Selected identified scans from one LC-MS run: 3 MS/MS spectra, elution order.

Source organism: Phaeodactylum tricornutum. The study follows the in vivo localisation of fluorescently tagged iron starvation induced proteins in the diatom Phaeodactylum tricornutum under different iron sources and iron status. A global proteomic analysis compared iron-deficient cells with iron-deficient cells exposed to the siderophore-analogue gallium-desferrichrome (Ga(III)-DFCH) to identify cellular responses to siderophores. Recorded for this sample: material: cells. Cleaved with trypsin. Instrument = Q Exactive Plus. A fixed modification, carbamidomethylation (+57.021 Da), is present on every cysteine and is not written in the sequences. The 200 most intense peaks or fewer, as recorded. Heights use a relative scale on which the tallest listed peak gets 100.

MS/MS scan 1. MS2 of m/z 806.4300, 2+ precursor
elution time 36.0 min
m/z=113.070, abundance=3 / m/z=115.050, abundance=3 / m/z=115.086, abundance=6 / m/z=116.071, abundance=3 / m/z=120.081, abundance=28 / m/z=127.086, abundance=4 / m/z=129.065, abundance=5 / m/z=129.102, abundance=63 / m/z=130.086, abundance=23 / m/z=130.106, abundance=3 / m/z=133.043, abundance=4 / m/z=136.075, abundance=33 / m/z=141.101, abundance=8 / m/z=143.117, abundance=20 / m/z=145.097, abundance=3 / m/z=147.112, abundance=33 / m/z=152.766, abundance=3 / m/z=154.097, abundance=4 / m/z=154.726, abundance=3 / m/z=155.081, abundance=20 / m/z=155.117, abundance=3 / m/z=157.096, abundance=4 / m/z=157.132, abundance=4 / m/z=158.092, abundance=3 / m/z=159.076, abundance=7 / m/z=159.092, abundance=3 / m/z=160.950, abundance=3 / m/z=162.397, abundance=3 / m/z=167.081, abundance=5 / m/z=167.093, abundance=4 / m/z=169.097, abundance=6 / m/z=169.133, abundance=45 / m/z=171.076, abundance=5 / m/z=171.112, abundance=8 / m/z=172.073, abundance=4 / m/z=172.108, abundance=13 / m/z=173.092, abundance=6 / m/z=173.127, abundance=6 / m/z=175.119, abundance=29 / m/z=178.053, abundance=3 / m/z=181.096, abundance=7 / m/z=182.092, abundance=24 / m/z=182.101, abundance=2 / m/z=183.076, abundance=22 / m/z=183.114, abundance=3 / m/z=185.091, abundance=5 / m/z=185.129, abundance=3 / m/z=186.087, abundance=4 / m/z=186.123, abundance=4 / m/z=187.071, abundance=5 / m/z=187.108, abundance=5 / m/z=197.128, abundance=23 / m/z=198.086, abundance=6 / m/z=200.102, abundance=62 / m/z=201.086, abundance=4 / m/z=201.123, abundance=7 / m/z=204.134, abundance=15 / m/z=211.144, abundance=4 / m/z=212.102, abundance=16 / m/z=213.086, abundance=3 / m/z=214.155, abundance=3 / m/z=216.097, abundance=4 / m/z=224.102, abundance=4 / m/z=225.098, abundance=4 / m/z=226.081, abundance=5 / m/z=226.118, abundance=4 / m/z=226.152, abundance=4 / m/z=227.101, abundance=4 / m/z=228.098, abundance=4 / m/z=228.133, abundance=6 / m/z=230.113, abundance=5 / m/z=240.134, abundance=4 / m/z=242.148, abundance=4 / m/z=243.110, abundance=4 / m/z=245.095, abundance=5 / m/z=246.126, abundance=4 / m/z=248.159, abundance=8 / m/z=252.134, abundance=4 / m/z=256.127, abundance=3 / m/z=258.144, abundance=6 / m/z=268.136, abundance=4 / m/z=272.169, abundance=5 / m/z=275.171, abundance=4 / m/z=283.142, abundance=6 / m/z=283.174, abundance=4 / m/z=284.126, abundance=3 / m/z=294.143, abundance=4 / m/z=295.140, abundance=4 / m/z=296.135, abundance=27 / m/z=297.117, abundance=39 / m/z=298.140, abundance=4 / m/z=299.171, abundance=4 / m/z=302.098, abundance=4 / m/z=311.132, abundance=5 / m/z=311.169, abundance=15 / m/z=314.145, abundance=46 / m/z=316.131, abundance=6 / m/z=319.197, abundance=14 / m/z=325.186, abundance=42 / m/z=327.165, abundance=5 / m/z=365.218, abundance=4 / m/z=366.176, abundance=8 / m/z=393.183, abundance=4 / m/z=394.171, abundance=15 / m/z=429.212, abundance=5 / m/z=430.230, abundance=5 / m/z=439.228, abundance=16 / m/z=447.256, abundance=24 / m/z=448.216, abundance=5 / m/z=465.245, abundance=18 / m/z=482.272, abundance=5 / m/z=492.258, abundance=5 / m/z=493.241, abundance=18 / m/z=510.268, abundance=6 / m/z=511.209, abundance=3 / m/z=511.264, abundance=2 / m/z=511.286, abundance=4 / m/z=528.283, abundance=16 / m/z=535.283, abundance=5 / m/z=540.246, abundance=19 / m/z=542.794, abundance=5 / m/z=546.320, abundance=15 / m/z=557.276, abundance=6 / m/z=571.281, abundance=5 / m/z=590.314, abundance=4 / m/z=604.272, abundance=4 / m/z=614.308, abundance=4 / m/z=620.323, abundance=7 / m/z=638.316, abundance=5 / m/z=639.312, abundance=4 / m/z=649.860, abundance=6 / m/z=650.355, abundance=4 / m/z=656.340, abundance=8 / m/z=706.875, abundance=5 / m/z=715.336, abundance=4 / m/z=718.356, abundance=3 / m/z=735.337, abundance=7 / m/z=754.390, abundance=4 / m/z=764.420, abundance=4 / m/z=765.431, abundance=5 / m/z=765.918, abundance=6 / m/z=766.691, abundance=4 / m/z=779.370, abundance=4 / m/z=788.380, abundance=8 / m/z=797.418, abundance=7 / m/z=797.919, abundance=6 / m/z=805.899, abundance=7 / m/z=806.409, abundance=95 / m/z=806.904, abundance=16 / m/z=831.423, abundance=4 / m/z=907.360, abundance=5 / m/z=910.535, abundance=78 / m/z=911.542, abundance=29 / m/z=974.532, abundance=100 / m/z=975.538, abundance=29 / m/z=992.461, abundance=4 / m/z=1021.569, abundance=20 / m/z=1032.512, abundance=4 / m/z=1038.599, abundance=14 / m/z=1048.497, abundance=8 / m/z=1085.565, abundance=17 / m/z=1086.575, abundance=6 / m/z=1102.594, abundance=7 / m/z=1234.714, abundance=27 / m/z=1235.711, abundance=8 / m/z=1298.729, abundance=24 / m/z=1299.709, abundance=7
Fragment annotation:
  147.112 y1 +K
  248.159 y2 +T
  319.197 y3 +A
  447.256 y4 +Q
  546.320 y5 +V
  974.532 y9
  1102.594 y10 +Q
  1298.729 y12 +PV
  649.860 y12^2
  706.875 y13^2 +N
  200.102 b2 +QA
  314.145 b3 +N
  510.268 b5 +PV
  638.316 b6 +Q
  129.102 y1-18
  130.086 y1-17
  430.230 y4-17
  910.535 y9-64
  1038.599 y10-64
  1085.565 y10-17
  542.794 y10-18^2
  1234.714 y12-64
  182.092 b2-18
  183.076 b2-17
  296.135 b3-18
  297.117 b3-17
  393.183 b4-18
  394.171 b4-17
  492.258 b5-18
  493.241 b5-17
  620.323 b6-18
  718.356 b7-17
  172.108 a2
  482.272 a5
  797.418 precursor-18^2
  145.097 AT-28 internal
  155.081 AT-18 internal
  157.132 AL-28 internal
  158.092 AN-28 internal
  169.133 PV-28 internal
  173.092 AT internal
  185.129 AL internal
  186.087 AN internal
  197.128 PV internal
  212.102 NP internal
  226.118 QP internal
  228.133 VQ internal
  245.095 PM(+15.99) internal
  283.142 ANP internal
  299.171 VQA internal
  311.169 NPV internal
  316.131 PM(+15.99)A internal
  325.186 PVQ internal
  439.228 NPVQ internal
  528.283 PM(+15.99)ALV internal
  656.340 PM(+15.99)ALVQ internal
  130.106 y1-18 isotope
  797.919 precursor-18^2 isotope
  911.542 y9-64 isotope
  975.538 y9 isotope
  1086.575 y10-17 isotope
  1235.711 y12-64 isotope
Ranking:
- QANPVQPM(+15.99)ALVQATK (confidence 99%)
Modifications: oxidation on M8
Formula: C69H118N20O22S
Share of listed intensity explained: 61%
Source protein: ubiquitinyl hydrolase 1 (PTTT1_LOCUS21965, A0A8J9S6J5)

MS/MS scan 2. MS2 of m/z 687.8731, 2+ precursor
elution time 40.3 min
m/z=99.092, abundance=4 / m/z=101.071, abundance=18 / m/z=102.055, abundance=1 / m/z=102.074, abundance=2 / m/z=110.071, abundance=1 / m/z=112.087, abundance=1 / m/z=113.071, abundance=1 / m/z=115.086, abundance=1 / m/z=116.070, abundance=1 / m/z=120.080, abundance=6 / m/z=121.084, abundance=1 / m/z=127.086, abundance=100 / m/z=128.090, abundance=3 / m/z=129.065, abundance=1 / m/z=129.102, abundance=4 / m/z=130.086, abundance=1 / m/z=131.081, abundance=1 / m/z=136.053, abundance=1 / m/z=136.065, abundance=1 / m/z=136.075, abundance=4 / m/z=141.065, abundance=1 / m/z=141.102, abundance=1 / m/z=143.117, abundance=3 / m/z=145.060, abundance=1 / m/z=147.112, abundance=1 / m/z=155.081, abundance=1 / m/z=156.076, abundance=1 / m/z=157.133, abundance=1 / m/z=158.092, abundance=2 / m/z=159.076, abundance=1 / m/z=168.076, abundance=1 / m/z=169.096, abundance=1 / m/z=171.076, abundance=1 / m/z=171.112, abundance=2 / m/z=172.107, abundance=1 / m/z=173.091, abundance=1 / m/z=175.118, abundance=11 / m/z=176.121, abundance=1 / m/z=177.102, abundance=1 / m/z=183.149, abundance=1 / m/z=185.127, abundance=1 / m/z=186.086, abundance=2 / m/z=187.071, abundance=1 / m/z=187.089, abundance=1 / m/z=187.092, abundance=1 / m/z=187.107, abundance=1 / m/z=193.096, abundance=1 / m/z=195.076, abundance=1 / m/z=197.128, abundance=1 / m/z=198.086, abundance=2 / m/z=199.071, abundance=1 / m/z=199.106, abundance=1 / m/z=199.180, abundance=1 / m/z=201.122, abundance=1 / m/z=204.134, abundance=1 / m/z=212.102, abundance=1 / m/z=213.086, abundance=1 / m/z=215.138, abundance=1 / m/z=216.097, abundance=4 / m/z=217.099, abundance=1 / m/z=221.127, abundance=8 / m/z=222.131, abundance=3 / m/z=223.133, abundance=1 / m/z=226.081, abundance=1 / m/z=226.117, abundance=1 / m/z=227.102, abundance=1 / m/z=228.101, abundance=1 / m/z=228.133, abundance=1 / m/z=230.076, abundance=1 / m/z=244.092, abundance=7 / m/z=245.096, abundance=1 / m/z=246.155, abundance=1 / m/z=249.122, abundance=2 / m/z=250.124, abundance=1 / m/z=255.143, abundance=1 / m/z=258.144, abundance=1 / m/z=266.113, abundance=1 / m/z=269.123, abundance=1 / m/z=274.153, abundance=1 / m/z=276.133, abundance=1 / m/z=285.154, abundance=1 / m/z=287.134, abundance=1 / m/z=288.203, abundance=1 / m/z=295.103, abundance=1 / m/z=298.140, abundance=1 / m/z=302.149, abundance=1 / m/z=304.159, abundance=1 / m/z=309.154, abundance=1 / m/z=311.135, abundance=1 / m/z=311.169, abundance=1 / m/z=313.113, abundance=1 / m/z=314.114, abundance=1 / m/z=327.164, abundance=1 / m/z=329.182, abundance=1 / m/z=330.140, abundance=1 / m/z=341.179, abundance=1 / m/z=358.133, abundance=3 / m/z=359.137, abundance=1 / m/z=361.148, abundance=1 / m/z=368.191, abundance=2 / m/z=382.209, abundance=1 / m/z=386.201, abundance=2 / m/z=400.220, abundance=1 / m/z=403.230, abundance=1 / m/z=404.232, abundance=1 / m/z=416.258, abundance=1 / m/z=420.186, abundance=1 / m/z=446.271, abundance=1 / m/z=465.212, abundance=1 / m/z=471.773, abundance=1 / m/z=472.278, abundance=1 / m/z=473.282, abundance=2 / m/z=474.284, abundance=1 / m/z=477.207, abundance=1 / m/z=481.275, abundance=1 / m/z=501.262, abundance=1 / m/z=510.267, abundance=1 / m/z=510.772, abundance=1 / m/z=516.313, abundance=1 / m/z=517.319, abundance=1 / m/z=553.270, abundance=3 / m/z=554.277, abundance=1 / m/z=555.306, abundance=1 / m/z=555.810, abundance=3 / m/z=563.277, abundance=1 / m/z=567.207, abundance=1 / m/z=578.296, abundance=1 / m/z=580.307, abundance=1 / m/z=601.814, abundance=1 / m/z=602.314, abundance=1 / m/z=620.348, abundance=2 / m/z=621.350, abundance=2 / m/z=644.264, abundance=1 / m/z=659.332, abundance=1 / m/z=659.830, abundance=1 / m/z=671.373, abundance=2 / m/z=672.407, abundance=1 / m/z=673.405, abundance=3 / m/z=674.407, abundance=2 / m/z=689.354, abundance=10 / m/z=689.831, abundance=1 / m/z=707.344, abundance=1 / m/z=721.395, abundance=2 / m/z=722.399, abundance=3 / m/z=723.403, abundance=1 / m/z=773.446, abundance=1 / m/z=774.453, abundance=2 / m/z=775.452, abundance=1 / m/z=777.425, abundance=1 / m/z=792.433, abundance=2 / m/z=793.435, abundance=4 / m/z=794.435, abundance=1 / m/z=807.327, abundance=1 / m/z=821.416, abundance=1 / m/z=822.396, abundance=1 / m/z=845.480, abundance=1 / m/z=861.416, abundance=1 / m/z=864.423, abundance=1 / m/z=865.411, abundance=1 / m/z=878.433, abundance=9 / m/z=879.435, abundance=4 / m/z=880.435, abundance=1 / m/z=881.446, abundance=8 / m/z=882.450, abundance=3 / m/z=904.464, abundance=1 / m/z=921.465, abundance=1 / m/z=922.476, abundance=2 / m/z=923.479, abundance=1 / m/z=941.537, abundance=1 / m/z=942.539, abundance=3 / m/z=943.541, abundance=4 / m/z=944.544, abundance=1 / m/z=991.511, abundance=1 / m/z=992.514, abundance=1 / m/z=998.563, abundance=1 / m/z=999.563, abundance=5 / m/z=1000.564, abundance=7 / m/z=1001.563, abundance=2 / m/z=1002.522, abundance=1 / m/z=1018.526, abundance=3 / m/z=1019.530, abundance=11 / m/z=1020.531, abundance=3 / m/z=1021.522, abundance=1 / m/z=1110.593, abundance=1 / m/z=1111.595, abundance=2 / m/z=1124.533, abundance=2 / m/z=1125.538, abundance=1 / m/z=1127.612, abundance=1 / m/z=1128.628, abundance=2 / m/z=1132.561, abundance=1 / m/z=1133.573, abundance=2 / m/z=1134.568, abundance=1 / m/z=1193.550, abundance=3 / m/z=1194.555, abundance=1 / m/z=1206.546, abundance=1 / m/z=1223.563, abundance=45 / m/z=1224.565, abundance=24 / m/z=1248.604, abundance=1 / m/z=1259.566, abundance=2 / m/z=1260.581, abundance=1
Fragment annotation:
  175.118 y1 +R
  304.159 y2 +E
  403.230 y3 +V
  516.313 y4 +I
  672.407 y6 +GV
  773.446 y7 +T
  941.537 y9 +PA
  998.563 y10 +G
  249.122 b2 +TF
  158.092 y1-17
  287.134 y2-17
  386.201 y3-17
  555.306 y11-17^2
  221.127 a2
  101.071 imm. Q
  102.055 imm. E
  112.087 imm. R-17
  120.080 imm. F
  102.074 imm. Q isotope
  121.084 imm. F isotope
  176.121 y1 isotope
  250.124 b2 isotope
  517.319 y4 isotope
Ranking:
- TFQGPATGVIVER (confidence 90%)
Modifications: none
Formula: C61H99N17O19
Share of listed intensity explained: 13%
Source protein: Ribulose bisphosphate carboxylase large chain (rbcL, Q9TK52)

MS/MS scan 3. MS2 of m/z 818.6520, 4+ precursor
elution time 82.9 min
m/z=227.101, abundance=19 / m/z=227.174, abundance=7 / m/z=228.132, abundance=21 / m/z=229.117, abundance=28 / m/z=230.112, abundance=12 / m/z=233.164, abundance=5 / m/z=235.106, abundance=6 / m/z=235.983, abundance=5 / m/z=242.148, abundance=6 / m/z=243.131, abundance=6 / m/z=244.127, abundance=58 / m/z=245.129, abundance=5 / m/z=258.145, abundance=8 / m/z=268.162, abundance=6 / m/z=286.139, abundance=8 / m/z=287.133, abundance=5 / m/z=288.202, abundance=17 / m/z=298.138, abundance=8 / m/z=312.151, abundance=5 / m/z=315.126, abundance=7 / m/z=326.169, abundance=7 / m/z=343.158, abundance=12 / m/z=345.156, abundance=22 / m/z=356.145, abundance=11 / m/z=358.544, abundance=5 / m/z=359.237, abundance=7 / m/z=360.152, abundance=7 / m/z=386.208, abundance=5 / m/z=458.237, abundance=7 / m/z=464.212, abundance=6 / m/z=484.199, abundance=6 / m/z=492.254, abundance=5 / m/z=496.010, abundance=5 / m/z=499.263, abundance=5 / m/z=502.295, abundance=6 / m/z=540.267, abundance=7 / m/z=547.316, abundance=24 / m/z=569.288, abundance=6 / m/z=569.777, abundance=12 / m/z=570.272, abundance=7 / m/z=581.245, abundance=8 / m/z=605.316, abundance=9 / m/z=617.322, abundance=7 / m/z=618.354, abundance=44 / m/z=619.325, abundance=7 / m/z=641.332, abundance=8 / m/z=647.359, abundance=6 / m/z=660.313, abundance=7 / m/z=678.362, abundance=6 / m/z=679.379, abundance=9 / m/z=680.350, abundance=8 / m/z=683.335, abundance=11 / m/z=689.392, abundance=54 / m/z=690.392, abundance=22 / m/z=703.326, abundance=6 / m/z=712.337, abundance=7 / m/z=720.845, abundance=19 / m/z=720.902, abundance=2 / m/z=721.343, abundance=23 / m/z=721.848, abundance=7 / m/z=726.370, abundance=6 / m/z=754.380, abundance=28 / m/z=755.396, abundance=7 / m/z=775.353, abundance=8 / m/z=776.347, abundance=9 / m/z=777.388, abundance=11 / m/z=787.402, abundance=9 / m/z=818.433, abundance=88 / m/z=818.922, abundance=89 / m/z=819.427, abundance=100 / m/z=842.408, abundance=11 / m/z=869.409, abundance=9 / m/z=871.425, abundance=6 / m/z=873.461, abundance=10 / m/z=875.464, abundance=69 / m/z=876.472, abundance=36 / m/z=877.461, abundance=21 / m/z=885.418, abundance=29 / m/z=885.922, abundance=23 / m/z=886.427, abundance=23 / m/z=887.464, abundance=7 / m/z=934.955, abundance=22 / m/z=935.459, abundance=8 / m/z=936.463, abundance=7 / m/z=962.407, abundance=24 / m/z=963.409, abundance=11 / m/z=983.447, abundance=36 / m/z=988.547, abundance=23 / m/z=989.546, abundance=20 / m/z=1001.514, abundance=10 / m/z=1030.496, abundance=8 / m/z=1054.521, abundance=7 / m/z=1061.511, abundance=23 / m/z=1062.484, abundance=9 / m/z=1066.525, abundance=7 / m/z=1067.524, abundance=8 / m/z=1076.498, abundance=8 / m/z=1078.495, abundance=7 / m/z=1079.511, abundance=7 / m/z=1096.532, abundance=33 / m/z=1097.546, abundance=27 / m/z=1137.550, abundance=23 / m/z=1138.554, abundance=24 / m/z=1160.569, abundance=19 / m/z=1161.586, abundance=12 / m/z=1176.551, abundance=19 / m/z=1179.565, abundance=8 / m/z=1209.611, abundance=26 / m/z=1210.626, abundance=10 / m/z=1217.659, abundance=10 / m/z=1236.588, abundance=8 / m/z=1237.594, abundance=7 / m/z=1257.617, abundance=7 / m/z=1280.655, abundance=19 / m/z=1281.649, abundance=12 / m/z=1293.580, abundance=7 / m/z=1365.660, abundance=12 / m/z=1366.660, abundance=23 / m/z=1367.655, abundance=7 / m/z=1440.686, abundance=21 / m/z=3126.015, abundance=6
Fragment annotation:
  502.295 y4
  617.322 y5 +D
  754.380 y6 +H
  869.409 y7 +D
  983.447 y8 +N
  1096.532 y9 +L
  1209.611 y10 +L
  605.316 y10^2
  1280.655 y11 +A
  1440.686 y12 +C
  720.845 y12^2
  777.388 y13^2 +L
  885.418 y15^2 +SE
  934.955 y16^2 +V
  570.272 b5
  1061.511 b9
  1176.551 b10 +D
  287.133 y2-17
  386.208 y3-17
  1079.511 y9-17
  712.337 y12-17^2
  343.158 DVQ internal
  345.156 LCA internal
  356.145 PEE internal
  484.199 PEEQ internal
  721.343 y12^2 isotope
  721.848 y12^2 2nd isotope
  885.922 y15^2 isotope
  886.427 y15^2 2nd isotope
  935.459 y16^2 isotope
  1281.649 y11 isotope
Ranking:
- LTPEEQSYLDVQVSELCALLNDHDVVER (confidence 99%)
Modifications: only the fixed ones
Formula: C140H223N37O51S
Share of listed intensity explained: 26%
Source protein: Acyl-CoA dehydrogenase/oxidase N-terminal domain-containing protein (PTTT1_LOCUS48436, A0A8J9SFM7)